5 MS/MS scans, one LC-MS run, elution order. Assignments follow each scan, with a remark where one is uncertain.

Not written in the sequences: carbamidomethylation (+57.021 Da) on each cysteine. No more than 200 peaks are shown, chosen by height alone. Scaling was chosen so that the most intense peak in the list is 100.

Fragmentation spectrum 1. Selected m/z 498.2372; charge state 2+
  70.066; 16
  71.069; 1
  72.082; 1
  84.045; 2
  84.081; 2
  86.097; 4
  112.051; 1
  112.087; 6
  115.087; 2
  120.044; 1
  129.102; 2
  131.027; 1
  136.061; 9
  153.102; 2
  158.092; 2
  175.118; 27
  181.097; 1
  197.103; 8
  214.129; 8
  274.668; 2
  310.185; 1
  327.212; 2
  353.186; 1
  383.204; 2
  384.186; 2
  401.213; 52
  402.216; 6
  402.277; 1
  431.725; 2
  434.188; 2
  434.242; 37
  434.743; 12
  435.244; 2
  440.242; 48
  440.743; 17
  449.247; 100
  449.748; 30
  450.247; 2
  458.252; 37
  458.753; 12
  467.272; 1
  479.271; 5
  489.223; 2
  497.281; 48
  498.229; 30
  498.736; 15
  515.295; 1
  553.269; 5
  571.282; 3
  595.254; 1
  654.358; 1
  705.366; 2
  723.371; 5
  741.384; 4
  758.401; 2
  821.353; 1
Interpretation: GRIST(ph)PER [moderate]; alternatively GRIS(ph)TPER [very low]
What each peak is for the first candidate:
175.118: y1 +R
401.213: y3 +PE
214.129: b2 +GR
327.212: b3 +I
595.254: b5 +ST(ph)
821.353: b7 +PE
158.092: y1-NH3
383.204: y3-H2O
384.186: y3-NH3
571.282: y5-H3PO4
197.103: b2-NH3
310.185: b3-NH3
723.371: b7-H3PO4
449.247: prec-H3PO4++
70.066: P immonium
84.045: E-H2O immonium
86.097: L/I immonium
112.087: R-NH3 immonium
71.069: P immonium isotope
402.216: y3 isotope
449.748: prec-H3PO4++ isotope
450.247: prec-H3PO4++ 2nd isotope

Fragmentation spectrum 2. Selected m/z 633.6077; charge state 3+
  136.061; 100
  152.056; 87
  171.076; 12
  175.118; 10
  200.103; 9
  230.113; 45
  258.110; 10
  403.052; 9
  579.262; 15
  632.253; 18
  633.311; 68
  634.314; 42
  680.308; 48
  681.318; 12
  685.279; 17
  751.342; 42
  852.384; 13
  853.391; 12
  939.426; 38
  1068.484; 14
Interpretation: TQADSEAQESTATSDETK [high]
What each peak is:
579.262: y5
680.308: y6 +T
751.342: y7 +A
852.384: y8 +T
939.426: y9 +S
1068.484: y10 +E
230.113: b2 +TQ
685.279: b7-H2O
200.103: internal-QA
258.110: internal-QE
853.391: y8 isotope

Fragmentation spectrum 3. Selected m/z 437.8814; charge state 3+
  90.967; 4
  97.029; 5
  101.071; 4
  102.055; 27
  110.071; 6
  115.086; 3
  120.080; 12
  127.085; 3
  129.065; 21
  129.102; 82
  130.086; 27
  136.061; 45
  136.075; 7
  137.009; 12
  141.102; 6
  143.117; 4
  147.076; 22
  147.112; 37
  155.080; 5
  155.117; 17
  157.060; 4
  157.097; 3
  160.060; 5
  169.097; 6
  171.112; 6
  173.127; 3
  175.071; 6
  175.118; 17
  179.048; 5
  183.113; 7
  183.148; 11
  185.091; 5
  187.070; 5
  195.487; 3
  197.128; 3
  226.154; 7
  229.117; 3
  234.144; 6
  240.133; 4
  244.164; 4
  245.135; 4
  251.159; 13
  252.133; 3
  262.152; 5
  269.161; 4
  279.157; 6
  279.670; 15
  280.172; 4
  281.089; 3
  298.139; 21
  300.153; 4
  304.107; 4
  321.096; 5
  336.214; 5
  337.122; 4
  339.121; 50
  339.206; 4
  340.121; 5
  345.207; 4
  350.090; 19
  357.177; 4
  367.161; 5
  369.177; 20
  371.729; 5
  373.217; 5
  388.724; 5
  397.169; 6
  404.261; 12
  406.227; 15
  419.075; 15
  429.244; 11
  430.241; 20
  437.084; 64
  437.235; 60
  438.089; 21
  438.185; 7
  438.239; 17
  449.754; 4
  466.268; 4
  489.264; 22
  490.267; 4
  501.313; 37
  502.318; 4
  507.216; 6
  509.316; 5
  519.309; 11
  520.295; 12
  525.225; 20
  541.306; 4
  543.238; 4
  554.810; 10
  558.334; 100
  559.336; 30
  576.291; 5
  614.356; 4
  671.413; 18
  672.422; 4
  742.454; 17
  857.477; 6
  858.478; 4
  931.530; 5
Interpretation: SSS(ph)LDALGPTRK [high]
What each peak is:
147.112: y1 +K
404.261: y3 +TR
501.313: y4 +P
251.159: y4++
558.334: y5 +G
279.670: y5++
671.413: y6 +L
336.214: y6++
742.454: y7 +A
371.729: y7++
857.477: y8 +D
429.244: y8++
175.071: b2 +SS
129.102: y1-H2O
130.086: y1-NH3
541.306: y5-NH3
520.295: y10-H3PO4++
157.060: b2-H2O
357.177: b4-H3PO4
543.238: b6-H3PO4
147.076: a2
300.153: internal-LDA
280.172: y5++ isotope
502.318: y4 isotope
559.336: y5 isotope
672.422: y6 isotope
858.478: y8 isotope

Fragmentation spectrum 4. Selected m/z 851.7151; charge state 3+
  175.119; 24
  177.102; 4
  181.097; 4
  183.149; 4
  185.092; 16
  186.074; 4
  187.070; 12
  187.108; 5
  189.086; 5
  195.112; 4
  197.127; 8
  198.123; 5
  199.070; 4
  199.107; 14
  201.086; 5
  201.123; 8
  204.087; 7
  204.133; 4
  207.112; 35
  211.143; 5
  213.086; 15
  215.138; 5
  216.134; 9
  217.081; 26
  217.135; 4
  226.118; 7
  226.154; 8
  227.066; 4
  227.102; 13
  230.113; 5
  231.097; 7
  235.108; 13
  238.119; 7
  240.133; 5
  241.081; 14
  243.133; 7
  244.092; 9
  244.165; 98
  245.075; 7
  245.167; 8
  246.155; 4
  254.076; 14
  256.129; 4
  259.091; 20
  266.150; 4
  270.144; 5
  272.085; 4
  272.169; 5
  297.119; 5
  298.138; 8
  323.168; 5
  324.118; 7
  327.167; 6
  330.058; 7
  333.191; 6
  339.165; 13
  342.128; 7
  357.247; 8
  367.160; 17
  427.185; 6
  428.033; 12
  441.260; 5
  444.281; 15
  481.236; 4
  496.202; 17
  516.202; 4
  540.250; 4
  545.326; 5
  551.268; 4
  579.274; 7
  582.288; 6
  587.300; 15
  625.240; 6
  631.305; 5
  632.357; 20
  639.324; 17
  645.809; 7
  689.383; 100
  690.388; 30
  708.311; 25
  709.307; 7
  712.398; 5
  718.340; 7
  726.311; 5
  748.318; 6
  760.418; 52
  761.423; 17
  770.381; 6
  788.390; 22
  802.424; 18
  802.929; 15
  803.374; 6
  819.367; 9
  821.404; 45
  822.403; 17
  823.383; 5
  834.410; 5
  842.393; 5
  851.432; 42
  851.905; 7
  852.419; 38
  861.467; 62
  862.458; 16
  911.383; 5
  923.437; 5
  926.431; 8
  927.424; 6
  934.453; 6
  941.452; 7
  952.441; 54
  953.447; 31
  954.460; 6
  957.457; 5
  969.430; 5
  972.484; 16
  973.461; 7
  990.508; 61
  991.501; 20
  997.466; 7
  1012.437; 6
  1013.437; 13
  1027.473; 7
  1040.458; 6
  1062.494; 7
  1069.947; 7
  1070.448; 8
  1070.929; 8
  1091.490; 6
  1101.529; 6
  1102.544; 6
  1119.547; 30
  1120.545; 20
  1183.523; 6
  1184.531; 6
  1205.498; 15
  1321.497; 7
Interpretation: SFSKEELMSS(ph)DLEETAGSTSLPK [low]; alternatively SFSKEELMS(ph)SDLEETAGSTSLPK [low]
What each peak is for the first candidate:
244.165: y2 +PK
357.247: y3 +L
444.281: y4 +S
545.326: y5 +T
632.357: y6 +S
689.383: y7 +G
760.418: y8 +A
861.467: y9 +T
990.508: y10 +E
1119.547: y11 +E
235.108: b2 +SF
579.274: b5 +SKE
708.311: b6 +E
821.404: b7 +L
952.441: b8 +M
1321.497: b11 +SS(ph)D
226.154: y2-H2O
972.484: y10-H2O
1101.529: y11-H2O
551.268: y11-H2O++
207.112: a2
183.149: internal-LP-CO
189.086: internal-ST
198.123: internal-SK-H2O
201.123: internal-SL
211.143: internal-LP
213.086: internal-ET-H2O
215.138: internal-EL-CO
216.134: internal-SK
230.113: internal-TAG
231.097: internal-ET
241.081: internal-EE-H2O
243.133: internal-EL
259.091: internal-EE
245.167: y2 isotope
690.388: y7 isotope
761.423: y8 isotope
822.403: b7 isotope
953.447: b8 isotope
1120.545: y11 isotope

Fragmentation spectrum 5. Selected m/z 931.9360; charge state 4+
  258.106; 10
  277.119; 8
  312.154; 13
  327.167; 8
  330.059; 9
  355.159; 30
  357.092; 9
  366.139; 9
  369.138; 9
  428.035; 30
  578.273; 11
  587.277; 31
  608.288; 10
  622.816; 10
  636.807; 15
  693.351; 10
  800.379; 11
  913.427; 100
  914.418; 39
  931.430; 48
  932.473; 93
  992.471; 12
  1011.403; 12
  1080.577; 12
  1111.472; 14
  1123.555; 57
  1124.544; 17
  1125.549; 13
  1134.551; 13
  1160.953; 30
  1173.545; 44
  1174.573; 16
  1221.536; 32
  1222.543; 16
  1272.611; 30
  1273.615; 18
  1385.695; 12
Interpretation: VGGTKPAGGDFGEVLNSAANASATTTEPLPEQTQES(ph)L [low]; alternatively VGGTKPAGGDFGEVLNSAANASATTTEPLPEQT(ph)QESL [very low]
What each peak is for the first candidate:
1011.403: y8
1221.536: y10 +PL
1173.545: b13
587.277: b13++
1272.611: b14 +V
636.807: b14++
1385.695: b15 +L
693.351: b15++
913.427: y8-H3PO4
1123.555: y10-H3PO4
578.273: b13-H2O++
992.471: b22-NH3++
258.106: internal-EQ
355.159: internal-PEQ
1222.543: y10 isotope
1273.615: b14 isotope

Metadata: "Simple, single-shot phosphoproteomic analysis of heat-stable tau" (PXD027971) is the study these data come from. Organisms in this study: Macaca mulatta and Rattus norvegicus. Sample conditions: material: dorsolateral prefrontal cortex; time: 15.5 years of age; age group: young; extract: heat-stable fraction, TiO2 phosphopeptide enrichment. The protease here was trypsin. Mass spectrometer used: Q Exactive.